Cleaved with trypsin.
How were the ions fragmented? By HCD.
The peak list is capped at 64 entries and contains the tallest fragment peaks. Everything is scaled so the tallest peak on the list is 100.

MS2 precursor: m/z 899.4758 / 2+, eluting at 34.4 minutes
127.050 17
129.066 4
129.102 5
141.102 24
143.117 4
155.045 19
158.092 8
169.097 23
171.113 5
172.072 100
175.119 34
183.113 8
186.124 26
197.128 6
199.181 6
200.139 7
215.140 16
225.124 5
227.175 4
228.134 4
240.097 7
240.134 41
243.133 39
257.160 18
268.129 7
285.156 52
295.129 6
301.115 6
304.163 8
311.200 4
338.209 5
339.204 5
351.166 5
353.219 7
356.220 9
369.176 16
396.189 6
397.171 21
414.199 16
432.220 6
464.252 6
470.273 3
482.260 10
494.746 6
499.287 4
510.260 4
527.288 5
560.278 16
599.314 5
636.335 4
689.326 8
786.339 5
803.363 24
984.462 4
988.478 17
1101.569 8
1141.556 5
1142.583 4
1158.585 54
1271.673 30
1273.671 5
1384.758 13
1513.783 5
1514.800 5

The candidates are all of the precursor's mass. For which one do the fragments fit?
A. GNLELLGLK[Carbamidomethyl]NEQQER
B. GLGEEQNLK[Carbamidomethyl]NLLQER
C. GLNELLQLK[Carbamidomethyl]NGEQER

Candidate A. Matches (b and y ions) = 18 for A, 5 for B and 12 for C.

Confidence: probable
Peak labels: 175.119 y1, 304.163 y2, 432.220 y3, 560.278 y4, 689.326 y5, 803.363 y6, 988.478 y7, 494.746 y7^2, 1101.569 y8, 1158.585 y9, 1271.673 y10, 636.335 y10^2, 1384.758 y11, 1513.783 y12, 172.072 b2, 285.156 b3, 414.199 b4, 527.288 b5, 158.092 y1-NH3, 786.339 y6-NH3, 1141.556 y9-NH3, 155.045 b2-NH3, 268.129 b3-NH3, 396.189 b4-H2O, 397.171 b4-NH3, 510.260 b5-NH3, 257.160 a3, 499.287 a5, 143.117 internal-LG-CO, 171.113 internal-LG, 199.181 internal-LL-CO, 200.139 internal-NL-CO, 215.140 internal-LE-CO, 225.124 internal-LE-H2O, 227.175 internal-LL, 228.134 internal-NL, 243.133 internal-LE, 338.209 internal-LEL-H2O, 356.220 internal-LEL, 470.273 internal-GLK[Carbamidomethyl]N